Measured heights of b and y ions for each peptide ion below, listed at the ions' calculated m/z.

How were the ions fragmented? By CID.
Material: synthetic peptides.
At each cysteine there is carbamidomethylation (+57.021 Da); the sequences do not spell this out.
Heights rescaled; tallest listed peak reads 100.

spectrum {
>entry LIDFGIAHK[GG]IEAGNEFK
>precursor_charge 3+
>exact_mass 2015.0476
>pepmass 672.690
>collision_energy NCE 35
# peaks
227.175	6 b2
294.181	3 y2
342.202	6 b3
489.271	2 b4
537.267	2 y4
546.292	4 b5
555.309	4 b9(2+)
575.299	4 y9(2+)
594.288	9 y5
611.851	14 b10(2+)
643.828	21 y10(2+)
659.376	5 b6
665.325	8 y6
679.347	3 y11(2+)
711.891	4 b12(2+)
730.413	2 b7
735.889	6 y12(2+)
740.401	2 b13(2+)
764.399	23 y13(2+)
794.368	22 y7
797.423	3 b14(2+)
837.934	15 y14(2+)
861.944	9 b15(2+)
867.472	3 b8
895.447	100 y15(2+)
907.452	5 y8
935.478	4 b16(2+)
951.989	7 y16(2+)
1149.590	1 y9
}

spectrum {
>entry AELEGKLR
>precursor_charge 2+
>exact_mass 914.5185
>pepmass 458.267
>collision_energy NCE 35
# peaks
175.119	4 y1
201.087	25 b2
288.203	7 y2
301.685	1 y5(2+)
314.171	10 b3
358.227	100 y6(2+)
416.298	5 y3
422.748	15 y7(2+)
443.214	7 b4
473.319	45 y4
602.362	40 y5
715.446	37 y6
741.414	3 b7
}

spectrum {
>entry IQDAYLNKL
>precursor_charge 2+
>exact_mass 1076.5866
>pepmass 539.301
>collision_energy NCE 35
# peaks
242.150	31 b2
244.166	3 y4(2+)
260.197	6 y2
357.177	14 b3
374.240	12 y3
428.214	8 b4
473.753	21 b8(2+)
482.759	39 y8(2+)
487.324	17 y4
591.277	13 b5
650.387	18 y5
704.361	9 b6
721.424	15 y6
818.404	9 b7
836.451	100 y7
946.499	14 b8
964.510	7 y8
}

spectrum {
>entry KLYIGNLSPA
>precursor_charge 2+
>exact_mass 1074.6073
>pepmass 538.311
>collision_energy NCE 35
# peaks
187.108	32 y2
274.140	8 y3
387.224	1 y4
405.250	4 b3
445.261	3 b8(2+)
493.787	8 b9(2+)
501.267	2 y5
518.334	10 b4
558.288	6 y6
671.372	5 y7
689.398	2 b6
802.482	14 b7
834.436	2 y8
889.514	100 b8
}

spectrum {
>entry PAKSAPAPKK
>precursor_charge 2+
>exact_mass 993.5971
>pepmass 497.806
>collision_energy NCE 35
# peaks
147.113	3 y1
169.097	9 b2
297.192	25 b3
349.713	2 y7(2+)
360.706	4 b8(2+)
372.261	28 y3
384.224	18 b4
413.761	53 y8(2+)
424.753	24 b9(2+)
443.298	4 y4
449.279	21 y9(2+)
455.261	33 b5
540.350	57 y5
552.314	6 b6
611.388	28 y6
623.351	42 b7
698.420	100 y7
720.404	4 b8
826.515	35 y8
848.499	46 b9
897.552	6 y9
}

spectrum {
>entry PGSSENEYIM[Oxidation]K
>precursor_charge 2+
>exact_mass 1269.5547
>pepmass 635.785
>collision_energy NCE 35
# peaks
242.114	22 b3
294.148	62 y2
329.146	9 b4
407.232	44 y3
458.188	42 b5
471.715	3 y7(2+)
515.232	4 y8(2+)
558.747	8 y9(2+)
570.296	95 y4
572.231	28 b6
587.258	14 y10(2+)
699.338	39 y5
701.274	59 b7
813.381	100 y6
864.337	51 b8
942.424	43 y7
977.421	85 b9
1029.456	48 y8
1116.488	69 y9
1124.456	28 b10
1173.509	73 y10
}

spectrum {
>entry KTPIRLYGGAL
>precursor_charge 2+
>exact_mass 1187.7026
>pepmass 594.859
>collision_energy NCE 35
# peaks
230.150	8 b2
317.182	1 y4
436.771	2 b7(2+)
465.282	5 b8(2+)
480.245	18 y5
493.793	3 b9(2+)
529.311	38 b10(2+)
530.811	14 y10(2+)
709.472	2 b6
749.430	5 y7
862.515	2 y8
872.535	5 b7
929.557	6 b8
959.567	100 y9
1057.615	1 b10
1060.615	26 y10
}

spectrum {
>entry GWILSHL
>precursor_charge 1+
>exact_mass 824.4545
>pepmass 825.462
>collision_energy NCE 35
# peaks
244.108	4 b2
269.161	34 y2
356.193	41 y3
357.192	9 b3
469.277	45 y4
470.276	7 b4
557.308	13 b5
582.361	29 y5
694.367	100 b6
768.440	2 y6
}

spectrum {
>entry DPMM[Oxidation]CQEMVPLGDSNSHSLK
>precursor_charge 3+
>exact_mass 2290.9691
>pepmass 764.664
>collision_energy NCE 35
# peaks
344.127	1 b3
347.229	2 y3
386.701	1 y7(2+)
444.215	1 y8(2+)
472.725	6 y9(2+)
484.288	2 y4
491.163	3 b4
529.267	2 y10(2+)
571.320	3 y5
577.794	100 y11(2+)
627.328	7 y12(2+)
651.194	5 b5
685.363	3 y6
692.848	4 y13(2+)
757.369	1 y14(2+)
772.395	3 y7
779.252	2 b6
821.399	5 y15(2+)
887.422	5 y8
901.414	17 y16(2+)
908.295	15 b7
944.443	23 y9
973.381	2 b17(2+)
974.932	24 y17(2+)
1016.897	2 b18(2+)
1039.335	21 b8
1040.452	13 y18(2+)
1057.527	6 y10
1073.439	4 b19(2+)
1138.404	40 b9
1154.580	41 y11
1253.648	1 y12
}

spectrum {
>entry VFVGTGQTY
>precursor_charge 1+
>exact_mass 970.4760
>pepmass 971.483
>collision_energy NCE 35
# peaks
346.213	1 b3
403.234	1 b4
411.187	3 y3
468.209	2 y4
504.282	10 b5
561.303	9 b6
569.257	12 y5
626.278	73 y6
689.362	60 b7
725.346	100 y7
790.409	79 b8
872.415	7 y8
}